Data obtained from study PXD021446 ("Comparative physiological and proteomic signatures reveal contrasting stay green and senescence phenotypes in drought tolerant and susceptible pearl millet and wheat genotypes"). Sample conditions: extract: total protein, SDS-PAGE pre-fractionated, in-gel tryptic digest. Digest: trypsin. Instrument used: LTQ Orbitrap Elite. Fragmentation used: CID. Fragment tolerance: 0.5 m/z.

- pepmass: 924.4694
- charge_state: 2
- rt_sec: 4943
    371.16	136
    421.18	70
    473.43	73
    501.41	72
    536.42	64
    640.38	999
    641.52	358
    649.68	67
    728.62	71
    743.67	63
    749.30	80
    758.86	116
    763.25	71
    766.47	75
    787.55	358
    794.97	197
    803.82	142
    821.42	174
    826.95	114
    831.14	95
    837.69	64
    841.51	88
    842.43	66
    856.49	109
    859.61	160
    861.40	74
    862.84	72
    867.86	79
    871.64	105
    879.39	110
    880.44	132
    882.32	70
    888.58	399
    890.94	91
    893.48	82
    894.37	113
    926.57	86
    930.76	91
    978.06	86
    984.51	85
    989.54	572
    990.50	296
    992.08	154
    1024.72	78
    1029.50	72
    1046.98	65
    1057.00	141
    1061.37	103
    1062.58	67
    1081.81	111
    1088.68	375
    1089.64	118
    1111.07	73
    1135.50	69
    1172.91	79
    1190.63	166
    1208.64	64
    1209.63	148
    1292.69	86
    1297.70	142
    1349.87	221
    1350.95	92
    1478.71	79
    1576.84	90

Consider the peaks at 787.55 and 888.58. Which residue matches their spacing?
The spacing comes out at 101.03. That corresponds to threonine (T), residue mass 101.05.

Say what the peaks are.
640.38 (y6), 787.55 (y7), 888.58 (y8), 989.54 (y9), 1088.68 (y10), 1292.69 (y12), 1349.87 (y13), 803.82 (y15^2+), 859.61 (b8), 1061.37 (b10), 1208.64 (b11), 1576.84 (b15), 743.67 (b7-NH3), 841.51 (b8-H2O), 1190.63 (b11-H2O), 371.16 (b3 or y3), 641.52 (y6 isotope), 990.50 (y9 isotope), 1089.64 (y10 isotope), 1350.95 (y13 isotope)

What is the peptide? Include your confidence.
IEQQGGFVTTFPGDVPR (secure)

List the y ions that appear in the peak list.
y6, y7, y8, y9, y10, y12, y13 and y15.

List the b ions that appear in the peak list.
b8, b10, b11 and b15.

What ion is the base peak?
The peak at m/z 640.38 is y6: the last 6 residues (PGDVPR), charge 1+.

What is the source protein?
protein-serine/threonine phosphatase (CFC21_031376, A0A9R1EXR9, Triticum aestivum), residues 373 to 389 (not unique: other genes encoding it, 5).